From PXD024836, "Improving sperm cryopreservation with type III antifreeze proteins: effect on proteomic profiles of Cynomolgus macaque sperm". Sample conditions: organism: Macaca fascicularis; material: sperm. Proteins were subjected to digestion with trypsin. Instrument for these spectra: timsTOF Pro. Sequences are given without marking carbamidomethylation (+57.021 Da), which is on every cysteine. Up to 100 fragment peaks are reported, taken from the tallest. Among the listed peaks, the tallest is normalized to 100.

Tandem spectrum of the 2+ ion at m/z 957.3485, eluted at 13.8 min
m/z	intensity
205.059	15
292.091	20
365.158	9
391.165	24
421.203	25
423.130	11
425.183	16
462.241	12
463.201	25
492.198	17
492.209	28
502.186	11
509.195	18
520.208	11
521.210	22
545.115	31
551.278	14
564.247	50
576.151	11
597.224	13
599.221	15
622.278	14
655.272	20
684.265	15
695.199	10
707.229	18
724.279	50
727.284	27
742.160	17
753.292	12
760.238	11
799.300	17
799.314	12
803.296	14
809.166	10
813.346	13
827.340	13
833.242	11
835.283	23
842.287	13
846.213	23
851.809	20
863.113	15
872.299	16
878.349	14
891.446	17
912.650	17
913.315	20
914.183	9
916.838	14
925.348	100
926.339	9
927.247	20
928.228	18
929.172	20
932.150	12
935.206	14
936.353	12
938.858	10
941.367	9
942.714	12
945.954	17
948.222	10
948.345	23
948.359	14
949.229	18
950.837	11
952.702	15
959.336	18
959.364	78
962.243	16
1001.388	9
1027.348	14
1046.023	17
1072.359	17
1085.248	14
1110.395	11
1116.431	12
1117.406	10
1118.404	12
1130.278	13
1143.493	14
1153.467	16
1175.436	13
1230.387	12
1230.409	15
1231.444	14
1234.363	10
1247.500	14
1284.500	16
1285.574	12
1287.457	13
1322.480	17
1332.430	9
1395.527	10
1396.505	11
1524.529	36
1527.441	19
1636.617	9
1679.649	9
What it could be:
1) SM(ox)GVEYDDNYCTCQR	confident, 99%
Modifications: oxidation on M2 | Monoisotopic mass: 1912.7026 Da | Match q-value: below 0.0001
What each peak is:
ion	m/z
y3	463.201
y4	564.247
y5	724.279
y7	1001.388
y8	1116.431
y9	1231.444
y13	1679.649
b3	292.091
b4	391.165
b5	520.208
b8	913.315
b9	1027.348
y7-18(2+)	492.198
y12-17(2+)	803.296
b5-18	502.186
b11-18	1332.430
a5	492.209
p-64(2+)	925.348
p-18(2+)	948.359